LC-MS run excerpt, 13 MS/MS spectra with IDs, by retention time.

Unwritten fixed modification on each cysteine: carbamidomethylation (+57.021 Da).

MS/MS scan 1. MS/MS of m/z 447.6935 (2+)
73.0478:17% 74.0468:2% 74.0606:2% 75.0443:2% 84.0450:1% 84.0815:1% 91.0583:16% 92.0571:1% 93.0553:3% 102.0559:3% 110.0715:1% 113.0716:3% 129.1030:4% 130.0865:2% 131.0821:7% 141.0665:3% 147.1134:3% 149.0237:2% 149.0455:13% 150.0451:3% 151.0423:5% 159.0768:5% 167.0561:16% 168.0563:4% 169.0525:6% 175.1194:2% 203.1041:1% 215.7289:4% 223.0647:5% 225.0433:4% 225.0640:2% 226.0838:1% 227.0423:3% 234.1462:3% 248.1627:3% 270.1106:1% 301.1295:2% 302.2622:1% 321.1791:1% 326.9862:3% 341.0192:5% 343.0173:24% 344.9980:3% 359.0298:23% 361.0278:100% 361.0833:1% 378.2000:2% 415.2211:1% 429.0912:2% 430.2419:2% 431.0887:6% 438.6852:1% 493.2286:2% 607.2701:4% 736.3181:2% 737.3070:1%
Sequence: GTENDGSSK - 90%
Chemical formula: C33H55N11O18 | Intensity explained: 14% | Bonds covered: 7 of 8
Interpreted peaks:
74.06: imm(T)
84.05: imm(E-H2O)
84.08: imm(K-NH3)
102.06: imm(E)
129.10: y1-H2O
130.09: y1-NH3
131.08: a2
141.07: b2-H2O
147.11: y1
159.08: b2
234.15: y2
270.11: b3-H2O
321.18: y3
378.20: y4
438.69: precursor-H2O^2
493.23: y5
607.27: y6
736.32: y7

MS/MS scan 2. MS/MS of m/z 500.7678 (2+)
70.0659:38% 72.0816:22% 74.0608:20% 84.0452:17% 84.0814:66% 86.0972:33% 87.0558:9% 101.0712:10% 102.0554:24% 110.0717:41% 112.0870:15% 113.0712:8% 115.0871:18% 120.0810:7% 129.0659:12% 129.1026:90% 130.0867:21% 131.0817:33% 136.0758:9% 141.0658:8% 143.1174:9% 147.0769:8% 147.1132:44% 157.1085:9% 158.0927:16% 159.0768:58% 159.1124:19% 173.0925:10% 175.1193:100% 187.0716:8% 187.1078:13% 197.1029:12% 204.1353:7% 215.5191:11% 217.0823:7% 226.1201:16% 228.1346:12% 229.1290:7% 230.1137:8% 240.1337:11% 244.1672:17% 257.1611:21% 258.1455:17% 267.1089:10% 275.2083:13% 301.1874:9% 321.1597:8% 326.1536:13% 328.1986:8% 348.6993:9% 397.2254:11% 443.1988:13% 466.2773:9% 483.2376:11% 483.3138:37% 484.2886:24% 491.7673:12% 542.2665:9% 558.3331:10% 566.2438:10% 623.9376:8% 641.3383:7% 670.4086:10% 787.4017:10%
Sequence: GRGGDVVNAR - 99%
Chemical formula: C39H69N17O14 | Intensity explained: 21% | Bonds covered: 5 of 9
Interpreted peaks:
72.08: imm(V)
87.06: imm(N)
112.09: imm(R-NH3)
157.11: y1-H2O
158.09: y1-NH3
175.12: y1
197.10: b2-NH3
229.13: y2-NH3
443.20: b5
491.77: precursor-H2O^2
542.27: b6
558.33: y5
641.34: b7
787.40: y8

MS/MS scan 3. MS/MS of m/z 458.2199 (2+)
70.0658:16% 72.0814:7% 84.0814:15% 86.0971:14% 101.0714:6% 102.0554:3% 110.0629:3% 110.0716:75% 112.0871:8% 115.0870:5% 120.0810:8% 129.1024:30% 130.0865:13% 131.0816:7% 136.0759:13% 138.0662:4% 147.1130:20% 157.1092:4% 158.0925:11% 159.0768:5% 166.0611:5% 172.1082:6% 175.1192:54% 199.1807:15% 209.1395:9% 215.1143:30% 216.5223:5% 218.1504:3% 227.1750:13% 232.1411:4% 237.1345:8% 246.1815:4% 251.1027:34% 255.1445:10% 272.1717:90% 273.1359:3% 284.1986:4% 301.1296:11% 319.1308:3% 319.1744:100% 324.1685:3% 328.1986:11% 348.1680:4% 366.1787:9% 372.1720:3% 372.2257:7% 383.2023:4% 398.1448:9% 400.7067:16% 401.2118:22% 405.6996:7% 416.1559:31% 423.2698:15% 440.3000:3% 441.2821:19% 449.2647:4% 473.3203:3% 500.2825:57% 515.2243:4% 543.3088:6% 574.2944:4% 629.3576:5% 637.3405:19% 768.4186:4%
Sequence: DYHVEPR - 99%
Chemical formula: C40H58N12O13 | Intensity explained: 66% | Bonds covered: 6 of 6
Interpreted peaks:
70.07: imm(P)
72.08: imm(V)
102.06: imm(E)
110.07: imm(H)
112.09: imm(R-NH3)
136.08: imm(Y)
157.11: y1-H2O
158.09: y1-NH3
175.12: y1
209.14: internal HV-CO
237.13: internal HV
251.10: a2
255.14: y2-NH3
272.17: y2
273.14: internal YH-CO
301.13: internal YH
319.17: y5^2
348.17: internal HVE-H2O
366.18: internal HVE
383.20: y3-H2O
398.14: b3-H2O
400.71: y6^2
401.21: y3
416.16: b3
500.28: y4
515.22: b4
637.34: y5

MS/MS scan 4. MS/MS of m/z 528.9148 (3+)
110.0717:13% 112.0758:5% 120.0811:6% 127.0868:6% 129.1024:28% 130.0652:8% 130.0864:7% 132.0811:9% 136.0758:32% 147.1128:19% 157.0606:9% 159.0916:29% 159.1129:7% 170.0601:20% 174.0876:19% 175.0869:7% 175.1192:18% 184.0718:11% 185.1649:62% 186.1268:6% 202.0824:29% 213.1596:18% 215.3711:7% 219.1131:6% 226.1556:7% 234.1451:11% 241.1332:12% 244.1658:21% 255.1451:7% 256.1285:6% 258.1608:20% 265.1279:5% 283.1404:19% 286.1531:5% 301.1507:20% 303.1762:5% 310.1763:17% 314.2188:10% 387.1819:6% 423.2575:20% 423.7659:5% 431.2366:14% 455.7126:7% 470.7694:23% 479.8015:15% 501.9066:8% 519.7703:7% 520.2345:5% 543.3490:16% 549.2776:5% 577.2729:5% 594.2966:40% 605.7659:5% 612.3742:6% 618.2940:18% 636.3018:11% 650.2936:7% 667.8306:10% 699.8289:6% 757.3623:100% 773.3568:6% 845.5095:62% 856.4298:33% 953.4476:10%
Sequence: WVM(ox)IEHHSSAM(ox)PK - 99%
Chemical formula: C69H105N19O20S2 | Intensity explained: 23% | Bonds covered: 8 of 12
Interpreted peaks:
110.07: imm(H)
129.10: y1-H2O
130.09: y1-NH3
147.11: y1
159.09: imm(W)
226.16: y2-H2O
244.17: y2
258.16: a2
286.15: b2
387.18: y7^2
455.71: y8^2
520.23: y9^2
618.29: y6-H2O
636.30: y6
650.29: y11^2
667.83: y12-CH4SO^2
699.83: y12^2
773.36: y7
Probable co-eluting peptide: NSVYYQQR, charge 2, m/z 529.26; its peaks: y1 175.12, b2 202.08, b3 301.15, y2 303.18, y3 431.24, y4 594.30, y5 757.36, y6 856.43

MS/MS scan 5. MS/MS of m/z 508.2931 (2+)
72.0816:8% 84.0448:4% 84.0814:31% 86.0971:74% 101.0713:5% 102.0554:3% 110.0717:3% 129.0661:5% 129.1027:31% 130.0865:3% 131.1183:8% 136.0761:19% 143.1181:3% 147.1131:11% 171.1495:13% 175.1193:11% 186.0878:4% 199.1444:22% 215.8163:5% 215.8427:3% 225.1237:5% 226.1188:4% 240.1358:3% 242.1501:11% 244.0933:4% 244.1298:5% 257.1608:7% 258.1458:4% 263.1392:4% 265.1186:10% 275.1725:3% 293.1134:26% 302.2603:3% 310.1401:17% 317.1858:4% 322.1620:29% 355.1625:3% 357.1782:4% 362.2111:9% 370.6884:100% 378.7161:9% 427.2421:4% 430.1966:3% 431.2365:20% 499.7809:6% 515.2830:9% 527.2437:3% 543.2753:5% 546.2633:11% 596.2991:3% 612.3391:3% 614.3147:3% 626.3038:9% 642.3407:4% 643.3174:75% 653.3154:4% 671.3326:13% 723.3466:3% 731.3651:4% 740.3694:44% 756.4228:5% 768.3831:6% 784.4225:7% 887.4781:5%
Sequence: KDVDLAVQK - 99%
Chemical formula: C44H78N12O15 | Intensity explained: 28% | Bonds covered: 5 of 8
Interpreted peaks:
72.08: imm(V)
84.04: imm(Q-NH3)
84.08: imm(K-NH3)
86.10: imm(L/I)
101.07: imm(Q)
129.10: y1-H2O
130.09: y1-NH3
147.11: y1
226.12: b2-H2O
244.13: b2
257.16: y2-H2O
258.15: y2-NH3
275.17: y2
362.21: b7-H2O^2
499.78: precursor-NH3^2
642.34: b6
887.48: y8

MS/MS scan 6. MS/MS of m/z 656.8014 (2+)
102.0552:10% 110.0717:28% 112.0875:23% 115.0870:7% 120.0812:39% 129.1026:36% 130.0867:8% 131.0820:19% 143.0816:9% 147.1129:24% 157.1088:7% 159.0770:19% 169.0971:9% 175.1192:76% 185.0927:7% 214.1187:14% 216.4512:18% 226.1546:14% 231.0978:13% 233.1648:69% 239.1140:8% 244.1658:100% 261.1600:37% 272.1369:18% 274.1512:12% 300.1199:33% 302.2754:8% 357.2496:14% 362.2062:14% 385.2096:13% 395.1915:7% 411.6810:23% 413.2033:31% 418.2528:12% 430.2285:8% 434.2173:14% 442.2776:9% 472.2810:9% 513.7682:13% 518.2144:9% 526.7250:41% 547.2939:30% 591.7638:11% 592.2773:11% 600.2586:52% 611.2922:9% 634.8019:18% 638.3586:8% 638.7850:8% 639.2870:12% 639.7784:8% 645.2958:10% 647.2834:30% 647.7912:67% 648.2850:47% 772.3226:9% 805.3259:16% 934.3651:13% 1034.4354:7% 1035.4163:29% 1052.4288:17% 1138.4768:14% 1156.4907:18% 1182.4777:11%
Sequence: IFTECDESRR - 99%
Chemical formula: C53H85N17O20S | Intensity explained: 50% | Bonds covered: 7 of 9
Interpreted peaks:
102.06: imm(E)
112.09: imm(R-NH3)
120.08: imm(F)
157.11: y1-H2O
175.12: y1
231.10: internal TE
233.16: a2
261.16: b2
362.21: b3
411.68: y6^2
418.25: y3
518.21: y8-NH3^2
526.73: y8^2
547.29: y4
600.26: y9^2
645.30: y5-NH3
647.79: precursor-H2O^2
648.29: precursor-NH3^2
805.33: y6-NH3
934.37: y7-NH3
1034.44: y8-H2O
1035.42: y8-NH3
1138.48: b9
1182.48: y9-NH3

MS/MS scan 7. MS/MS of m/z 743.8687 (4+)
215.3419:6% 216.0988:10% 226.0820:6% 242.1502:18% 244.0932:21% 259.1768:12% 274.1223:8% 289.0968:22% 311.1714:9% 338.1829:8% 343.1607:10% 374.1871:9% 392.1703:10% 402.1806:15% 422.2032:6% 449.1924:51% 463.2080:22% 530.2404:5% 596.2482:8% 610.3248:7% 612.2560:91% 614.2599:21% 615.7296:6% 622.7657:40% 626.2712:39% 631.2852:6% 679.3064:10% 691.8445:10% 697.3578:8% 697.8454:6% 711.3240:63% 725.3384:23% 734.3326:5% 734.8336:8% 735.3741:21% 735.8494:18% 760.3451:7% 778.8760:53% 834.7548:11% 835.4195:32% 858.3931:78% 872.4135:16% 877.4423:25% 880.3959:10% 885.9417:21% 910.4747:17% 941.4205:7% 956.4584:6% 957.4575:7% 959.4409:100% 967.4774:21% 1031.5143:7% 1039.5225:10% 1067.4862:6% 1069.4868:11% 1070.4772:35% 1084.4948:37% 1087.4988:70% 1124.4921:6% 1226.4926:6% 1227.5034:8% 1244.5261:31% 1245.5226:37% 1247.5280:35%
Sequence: NEVQGRNIQYTISSYAVQARPSGDRY - 90%
Chemical formula: C127H198N40O43 | Intensity explained: 20% | Bonds covered: 11 of 25
Interpreted peaks:
216.10: a2
226.08: b2-H2O
244.09: b2
338.18: y2
343.16: b3
691.84: y12^2
778.88: y14^2
834.75: y22^3
835.42: y15^2
877.44: b15^2
885.94: y16^2
910.47: y24^3
967.48: y17^2
1031.51: y18^2
1039.52: b9

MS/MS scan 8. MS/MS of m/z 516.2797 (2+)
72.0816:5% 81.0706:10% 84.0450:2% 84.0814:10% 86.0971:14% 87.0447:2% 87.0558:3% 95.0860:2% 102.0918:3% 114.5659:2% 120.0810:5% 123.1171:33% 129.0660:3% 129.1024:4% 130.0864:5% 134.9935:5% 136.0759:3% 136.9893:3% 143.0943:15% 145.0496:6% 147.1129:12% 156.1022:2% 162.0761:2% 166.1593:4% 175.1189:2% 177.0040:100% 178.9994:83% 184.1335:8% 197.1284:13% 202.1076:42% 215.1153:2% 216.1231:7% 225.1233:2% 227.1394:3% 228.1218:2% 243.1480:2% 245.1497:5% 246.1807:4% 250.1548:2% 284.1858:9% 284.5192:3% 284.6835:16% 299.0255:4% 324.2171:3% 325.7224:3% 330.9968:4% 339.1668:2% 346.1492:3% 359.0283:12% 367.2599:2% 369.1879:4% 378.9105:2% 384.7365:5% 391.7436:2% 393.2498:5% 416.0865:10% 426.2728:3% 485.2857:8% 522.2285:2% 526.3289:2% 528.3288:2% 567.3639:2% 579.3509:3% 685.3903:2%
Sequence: (pyro)-QINNSVFVK - 90%
Chemical formula: C47H74N12O14 | Intensity explained: 17% | Bonds covered: 6 of 8
Interpreted peaks:
72.08: imm(V)
84.05: a1
84.08: imm(K-NH3)
86.10: imm(L/I)
87.06: imm(N)
120.08: imm(F)
129.10: y1-H2O
130.09: y1-NH3
147.11: y1
197.13: a2
225.12: b2
246.18: y2
339.17: b3
393.25: y3
522.23: b5-H2O
579.35: y5

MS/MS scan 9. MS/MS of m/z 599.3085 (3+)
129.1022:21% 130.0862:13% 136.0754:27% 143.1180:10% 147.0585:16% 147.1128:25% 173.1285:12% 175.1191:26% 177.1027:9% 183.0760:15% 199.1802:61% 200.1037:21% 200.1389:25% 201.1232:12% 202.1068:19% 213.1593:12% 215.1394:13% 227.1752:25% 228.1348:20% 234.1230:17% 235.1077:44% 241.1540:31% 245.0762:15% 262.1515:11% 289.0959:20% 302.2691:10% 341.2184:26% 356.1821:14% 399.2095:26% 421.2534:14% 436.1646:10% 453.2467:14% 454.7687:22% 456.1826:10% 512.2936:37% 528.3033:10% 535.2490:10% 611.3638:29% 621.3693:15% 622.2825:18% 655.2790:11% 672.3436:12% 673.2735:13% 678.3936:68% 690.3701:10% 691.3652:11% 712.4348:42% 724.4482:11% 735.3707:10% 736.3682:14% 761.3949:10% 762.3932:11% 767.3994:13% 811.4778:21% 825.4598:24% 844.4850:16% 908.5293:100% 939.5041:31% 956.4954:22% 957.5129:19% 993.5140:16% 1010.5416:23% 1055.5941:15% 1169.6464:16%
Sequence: AQSGGSGGAIANFGSLVFR - 90%
Chemical formula: C78H122N24O25 | Intensity explained: 20% | Bonds covered: 8 of 18
Interpreted peaks:
175.12: y1
183.08: b2-NH3
200.10: b2
421.25: y3
621.37: y5
655.28: b9-H2O
678.39: y6
825.46: y7
939.50: y8
993.51: y9-NH3
1010.54: y9

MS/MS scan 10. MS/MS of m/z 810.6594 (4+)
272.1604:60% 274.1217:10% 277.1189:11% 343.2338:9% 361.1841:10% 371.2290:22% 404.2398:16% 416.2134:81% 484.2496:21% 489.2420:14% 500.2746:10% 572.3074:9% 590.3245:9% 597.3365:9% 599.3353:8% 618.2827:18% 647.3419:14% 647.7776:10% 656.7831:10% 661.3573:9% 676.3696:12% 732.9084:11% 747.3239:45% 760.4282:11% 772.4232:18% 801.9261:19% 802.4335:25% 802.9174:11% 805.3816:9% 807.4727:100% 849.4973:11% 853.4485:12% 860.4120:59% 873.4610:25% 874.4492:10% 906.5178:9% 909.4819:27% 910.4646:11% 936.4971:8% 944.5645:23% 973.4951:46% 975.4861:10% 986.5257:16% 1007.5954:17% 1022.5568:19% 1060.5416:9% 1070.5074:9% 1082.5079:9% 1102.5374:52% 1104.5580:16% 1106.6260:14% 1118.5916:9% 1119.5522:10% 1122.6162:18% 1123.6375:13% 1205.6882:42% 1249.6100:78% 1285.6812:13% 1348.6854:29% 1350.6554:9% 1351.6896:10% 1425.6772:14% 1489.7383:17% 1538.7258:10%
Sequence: LVANFFRPDDTM(ox)TIIGM(ox)YDTVPLIHEAK - 90%
Chemical formula: C146H227N35O44S2 | Intensity explained: 20% | Bonds covered: 7 of 27
Interpreted peaks:
404.24: y7^2
484.25: y4
597.34: y5
807.47: y7
973.50: y17-H2O^2
1007.60: y9
1122.62: y10
1285.68: y11
1489.74: y13
Probable co-eluting peptide: TGIVFEILEEQGER, charge 2, m/z 810.42; its peaks: b3 272.16, y3 361.18, b4 371.23, y4 489.24, y5 618.28, b6 647.34, y6 747.32, b7 760.43, y7 860.41, y9 1102.54, y10 1249.61

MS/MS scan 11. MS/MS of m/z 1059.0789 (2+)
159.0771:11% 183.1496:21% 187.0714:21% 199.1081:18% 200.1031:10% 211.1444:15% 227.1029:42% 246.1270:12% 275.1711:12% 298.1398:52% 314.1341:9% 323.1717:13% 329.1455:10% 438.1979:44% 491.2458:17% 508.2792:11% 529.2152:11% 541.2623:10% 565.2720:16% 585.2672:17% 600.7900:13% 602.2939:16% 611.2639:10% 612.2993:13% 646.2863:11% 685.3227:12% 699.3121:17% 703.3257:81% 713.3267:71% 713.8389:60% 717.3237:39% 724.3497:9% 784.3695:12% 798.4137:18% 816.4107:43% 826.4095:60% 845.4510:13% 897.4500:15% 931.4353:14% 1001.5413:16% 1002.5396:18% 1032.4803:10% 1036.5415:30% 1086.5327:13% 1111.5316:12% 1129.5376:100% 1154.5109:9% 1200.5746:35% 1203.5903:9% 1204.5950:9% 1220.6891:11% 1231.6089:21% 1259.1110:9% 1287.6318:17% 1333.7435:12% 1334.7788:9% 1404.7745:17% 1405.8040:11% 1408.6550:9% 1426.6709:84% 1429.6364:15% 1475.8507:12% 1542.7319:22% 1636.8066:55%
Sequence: AQEAELAALFDEALLTGVKK - 90%
Chemical formula: C95H157N23O31 | Intensity explained: 5% | Bonds covered: 6 of 19
Interpreted peaks:
200.10: b2
329.15: b3
529.22: b5
784.37: b8
1220.69: y11
1475.85: y14

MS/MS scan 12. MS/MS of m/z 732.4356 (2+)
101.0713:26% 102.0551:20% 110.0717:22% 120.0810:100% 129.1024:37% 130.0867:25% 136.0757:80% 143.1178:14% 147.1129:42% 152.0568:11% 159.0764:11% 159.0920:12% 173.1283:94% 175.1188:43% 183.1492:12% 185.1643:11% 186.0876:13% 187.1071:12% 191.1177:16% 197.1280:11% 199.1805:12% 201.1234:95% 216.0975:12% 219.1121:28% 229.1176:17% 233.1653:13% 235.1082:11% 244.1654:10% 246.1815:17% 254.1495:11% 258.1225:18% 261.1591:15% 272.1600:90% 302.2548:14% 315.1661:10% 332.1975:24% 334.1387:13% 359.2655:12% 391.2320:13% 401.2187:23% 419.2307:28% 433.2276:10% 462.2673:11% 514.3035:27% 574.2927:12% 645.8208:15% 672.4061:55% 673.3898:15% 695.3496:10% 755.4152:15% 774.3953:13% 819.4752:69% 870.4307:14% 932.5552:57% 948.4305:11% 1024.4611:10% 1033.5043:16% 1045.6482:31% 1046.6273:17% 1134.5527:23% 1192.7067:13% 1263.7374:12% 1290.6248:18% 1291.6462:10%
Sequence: SIAFLLFGQQLVK - 99%
Chemical formula: C71H114N16O17 | Intensity explained: 63% | Bonds covered: 9 of 12
Interpreted peaks:
101.07: imm(Q)
120.08: imm(F)
129.10: y1-H2O
130.09: y1-NH3
147.11: y1
173.13: a2
186.09: internal GQ
191.12: internal AF-CO
201.12: b2
219.11: internal AF
233.17: internal FL-CO
244.17: a3
246.18: y2
254.15: b3-H2O
261.16: internal FL
272.16: b3
332.20: internal IAF
359.27: y3
391.23: a4
401.22: b4-H2O
419.23: b4
514.30: b5-H2O
672.41: y6
819.48: y7
932.56: y8
1045.65: y9
1192.71: y10
1263.74: y11

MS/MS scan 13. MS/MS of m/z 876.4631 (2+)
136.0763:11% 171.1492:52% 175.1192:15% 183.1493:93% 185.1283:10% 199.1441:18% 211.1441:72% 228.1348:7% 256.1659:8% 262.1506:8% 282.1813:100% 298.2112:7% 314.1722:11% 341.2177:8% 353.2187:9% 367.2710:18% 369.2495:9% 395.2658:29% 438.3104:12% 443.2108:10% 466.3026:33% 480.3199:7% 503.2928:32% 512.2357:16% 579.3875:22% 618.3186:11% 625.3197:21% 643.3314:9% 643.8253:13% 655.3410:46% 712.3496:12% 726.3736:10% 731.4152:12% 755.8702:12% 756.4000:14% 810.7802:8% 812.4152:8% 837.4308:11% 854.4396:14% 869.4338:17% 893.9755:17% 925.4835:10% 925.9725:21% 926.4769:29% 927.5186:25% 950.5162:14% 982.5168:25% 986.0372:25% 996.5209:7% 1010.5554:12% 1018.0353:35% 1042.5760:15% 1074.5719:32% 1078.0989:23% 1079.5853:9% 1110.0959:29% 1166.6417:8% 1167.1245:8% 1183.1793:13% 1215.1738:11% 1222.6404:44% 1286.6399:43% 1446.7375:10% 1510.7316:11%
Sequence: (ac)-ASLESLLAAGAAPPAEGGK - 90%
Chemical formula: C76H126N20O27 | Intensity explained: 14% | Bonds covered: 8 of 18
Interpreted peaks:
314.17: b3
443.21: b4
512.24: b5-H2O
625.32: b6-H2O
643.33: b6
655.34: y7
726.37: y8
756.40: b7
854.44: y10
925.48: y11
996.52: y12
1079.59: b12-H2O

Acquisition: The sample analysed here came from Ectocarpus siliculosus. The sample: strain: Ec32; material: histones from isolated nuclei; extract: acid-extracted histones, SDS-PAGE gel band, protease digest. Protease: trypsin. For these measurements the instrument was Q Exactive HF-X and fragmentation was done by HCD.